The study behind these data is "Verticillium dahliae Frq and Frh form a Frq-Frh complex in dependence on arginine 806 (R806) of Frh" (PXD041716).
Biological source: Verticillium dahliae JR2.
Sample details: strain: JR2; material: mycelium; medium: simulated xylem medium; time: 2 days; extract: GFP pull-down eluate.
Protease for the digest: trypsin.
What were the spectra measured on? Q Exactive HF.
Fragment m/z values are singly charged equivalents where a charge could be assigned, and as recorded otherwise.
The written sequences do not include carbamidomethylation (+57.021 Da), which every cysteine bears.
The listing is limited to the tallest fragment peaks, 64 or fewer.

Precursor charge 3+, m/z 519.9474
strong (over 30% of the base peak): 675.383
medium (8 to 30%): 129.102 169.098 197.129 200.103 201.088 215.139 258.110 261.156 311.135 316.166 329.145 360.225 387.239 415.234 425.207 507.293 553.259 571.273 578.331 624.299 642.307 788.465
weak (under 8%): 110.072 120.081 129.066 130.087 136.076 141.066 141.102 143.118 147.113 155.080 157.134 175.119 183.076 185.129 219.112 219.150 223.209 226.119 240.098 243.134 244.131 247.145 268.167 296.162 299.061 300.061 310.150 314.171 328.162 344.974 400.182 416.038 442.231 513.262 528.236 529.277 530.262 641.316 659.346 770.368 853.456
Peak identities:
147.11  y(1)+
261.16  y(2)+
360.23  y(3)+
507.29  y(4)+
578.33  y(5)+
675.38  y(6)+
788.47  y(7)+
243.13  b(2)+
314.17  b(3)+
571.27  b(5)+
642.31  b(6)+
770.37  b(7)+
129.10  y(1)-H2O+
130.09  y(1)-NH3+
244.13  y(2)-NH3+
296.16  b(3)-H2O+
425.21  b(4)-H2O+
553.26  b(5)-H2O+
624.30  b(6)-H2O+
215.14  a(2)+
141.10  internal PA-CO
157.13  internal LA-CO
169.10  internal PA
183.08  internal AE-H2O
185.13  internal LA
200.10  internal QA
201.09  internal AE
219.11  internal AF
219.15  internal FV-CO
240.10  internal EQ-H2O
247.15  internal FV
258.11  internal EQ
311.14  internal AEQ-H2O
316.17  internal PAF
328.16  internal QAQ
329.15  internal AEQ
400.18  internal AEQA
415.23  internal PAFV
442.23  internal LAEQ
529.28  internal PAFVN
120.08  F immonium
Peptide: ELAEQAQLPAFVNK
Assignment confidence: confident
PTMs: none; Elemental formula: C70H112N18O22; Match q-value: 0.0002; From protein: Citrate synthase (BJF96_g6289, A0A2J8DUW6); Position in protein: 142-155; Observed mass: 1556.820 Da; Residues the ladder does not order: E1-L2, E4-Q5